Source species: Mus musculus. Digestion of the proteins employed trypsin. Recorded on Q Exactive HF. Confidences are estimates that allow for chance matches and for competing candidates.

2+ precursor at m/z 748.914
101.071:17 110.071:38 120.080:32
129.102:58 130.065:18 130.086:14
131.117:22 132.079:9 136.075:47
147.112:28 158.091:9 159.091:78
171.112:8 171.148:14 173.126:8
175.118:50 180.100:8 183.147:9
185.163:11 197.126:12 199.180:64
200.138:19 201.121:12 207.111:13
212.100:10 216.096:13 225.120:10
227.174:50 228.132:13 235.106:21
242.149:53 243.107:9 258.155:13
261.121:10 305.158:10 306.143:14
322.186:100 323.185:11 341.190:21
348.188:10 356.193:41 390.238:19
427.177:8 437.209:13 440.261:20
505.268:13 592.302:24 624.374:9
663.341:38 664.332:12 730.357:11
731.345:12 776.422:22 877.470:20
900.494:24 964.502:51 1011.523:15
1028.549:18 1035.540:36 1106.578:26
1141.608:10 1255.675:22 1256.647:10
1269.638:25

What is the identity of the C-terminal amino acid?
K, that is, lysine.

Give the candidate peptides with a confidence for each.
IQNIQFEAIVGHK, probability 0.99

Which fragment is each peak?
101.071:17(imm. Q) 110.071:38(imm. H) 120.080:32(imm. F)
129.102:58(y1-H2O) 130.065:18(unknown) 130.086:14(y1-NH3)
131.117:22(unknown) 132.079:9(unknown) 136.075:47(unknown)
147.112:28(y1) 158.091:9(unknown) 159.091:78(unknown)
171.112:8(unknown) 171.148:14(unknown) 173.126:8(unknown)
175.118:50(unknown) 180.100:8(unknown) 183.147:9(unknown)
185.163:11(unknown) 197.126:12(unknown) 199.180:64(unknown)
200.138:19(unknown) 201.121:12(unknown) 207.111:13(unknown)
212.100:10(unknown) 216.096:13(unknown) 225.120:10(b2-NH3)
227.174:50(unknown) 228.132:13(unknown) 235.106:21(unknown)
242.149:53(b2) 243.107:9(unknown) 258.155:13(unknown)
261.121:10(unknown) 305.158:10(unknown) 306.143:14(unknown)
322.186:100(unknown) 323.185:11(unknown) 341.190:21(y3)
348.188:10(unknown) 356.193:41(b3) 390.238:19(unknown)
427.177:8(unknown) 437.209:13(unknown) 440.261:20(y4)
505.268:13(unknown) 592.302:24(unknown) 624.374:9(y6)
663.341:38(unknown) 664.332:12(unknown) 730.357:11(unknown)
731.345:12(unknown) 776.422:22(unknown) 877.470:20(unknown)
900.494:24(y8) 964.502:51(unknown) 1011.523:15(y9-NH3)
1028.549:18(y9) 1035.540:36(unknown) 1106.578:26(unknown)
1141.608:10(unknown) 1255.675:22(y11) 1256.647:10(unknown)
1269.638:25(unknown)

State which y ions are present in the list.
y1, y3, y4, y6, y8, y9 and y11.